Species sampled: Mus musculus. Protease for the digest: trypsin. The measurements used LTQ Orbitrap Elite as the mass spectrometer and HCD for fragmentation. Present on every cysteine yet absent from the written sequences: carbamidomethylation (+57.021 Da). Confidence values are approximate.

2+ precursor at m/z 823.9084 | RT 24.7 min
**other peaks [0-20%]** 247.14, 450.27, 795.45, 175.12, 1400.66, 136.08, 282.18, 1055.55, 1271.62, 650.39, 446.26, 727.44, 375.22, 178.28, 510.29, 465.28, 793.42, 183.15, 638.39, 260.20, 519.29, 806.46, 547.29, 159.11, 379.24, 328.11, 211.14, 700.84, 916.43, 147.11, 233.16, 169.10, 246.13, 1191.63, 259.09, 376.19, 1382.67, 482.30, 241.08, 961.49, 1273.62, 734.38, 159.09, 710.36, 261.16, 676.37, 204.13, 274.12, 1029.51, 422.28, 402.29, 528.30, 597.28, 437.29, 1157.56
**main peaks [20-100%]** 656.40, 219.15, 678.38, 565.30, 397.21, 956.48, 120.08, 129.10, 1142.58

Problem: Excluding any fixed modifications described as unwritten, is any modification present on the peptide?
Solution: No, none.

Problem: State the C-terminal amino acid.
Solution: Arginine (R).

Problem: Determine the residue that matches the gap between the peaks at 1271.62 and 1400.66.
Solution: With a residue mass of 129.04, glutamate (E) matches the gap of 129.04.

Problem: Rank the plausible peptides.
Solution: FVEESVYDEFVKR (0.99)

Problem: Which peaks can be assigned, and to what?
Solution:
m/z 120.08: imm(F)
m/z 136.08: imm(Y)
m/z 175.12: y1
m/z 219.15: a2
m/z 247.14: b2
m/z 376.19: b3
m/z 397.21: y6++
m/z 402.29: y3
m/z 678.38: y5
m/z 700.84: y11++
m/z 793.42: y6
m/z 956.48: y7
m/z 1055.55: y8
m/z 1142.58: y9
m/z 1271.62: y10
m/z 1382.67: y11-H2O
m/z 1400.66: y11